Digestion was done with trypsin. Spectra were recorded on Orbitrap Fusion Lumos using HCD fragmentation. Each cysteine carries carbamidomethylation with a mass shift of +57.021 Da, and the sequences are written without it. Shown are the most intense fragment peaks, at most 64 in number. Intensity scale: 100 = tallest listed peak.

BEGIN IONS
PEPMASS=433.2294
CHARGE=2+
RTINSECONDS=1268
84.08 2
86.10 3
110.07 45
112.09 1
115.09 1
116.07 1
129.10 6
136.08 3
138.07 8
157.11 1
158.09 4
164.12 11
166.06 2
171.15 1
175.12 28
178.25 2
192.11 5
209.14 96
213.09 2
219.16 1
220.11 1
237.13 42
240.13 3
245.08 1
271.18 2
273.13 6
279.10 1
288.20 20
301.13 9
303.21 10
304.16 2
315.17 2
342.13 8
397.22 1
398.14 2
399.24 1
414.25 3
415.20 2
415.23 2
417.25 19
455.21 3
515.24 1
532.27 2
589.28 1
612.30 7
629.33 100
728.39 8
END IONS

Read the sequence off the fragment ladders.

Given a precursor m/z of 433.2294 and a charge of 2+, the neutral mass equals 864.444 Da.

y series read C-terminus first; origin at water plus a proton (19.018):
y1 175.12: +156.10 = R
y2 288.20: +113.08 = L/I
y3 417.25: +129.05 = E
y4 532.27: +115.02 = D
y5 629.33: +97.06 = P
y6 728.39: +99.06 = V
From the last y ion up to MH+: 137.06 = H

Peptide matched to the spectrum: HVPDELR, computed mass 864.445 Da. The steps do not tell L from I, so the letters chosen there are not shown by the ladders.

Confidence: secure
Identified fragments:
immonium L/I: 86.10
immonium H: 110.07
immonium R-NH3: 112.09
y1-H2O: 157.11
y1-NH3: 158.09
y1: 175.12
a2: 209.14
int(PD): 213.09
b2: 237.13
int(DE): 245.08
y2-NH3: 271.18
y2: 288.20
y5 2+: 315.17
int(PDE): 342.13
y3-H2O: 399.24
y3: 417.25
int(PDEL): 455.21
y4-NH3: 515.24
y4: 532.27
y5-NH3: 612.30
y5: 629.33
y6: 728.39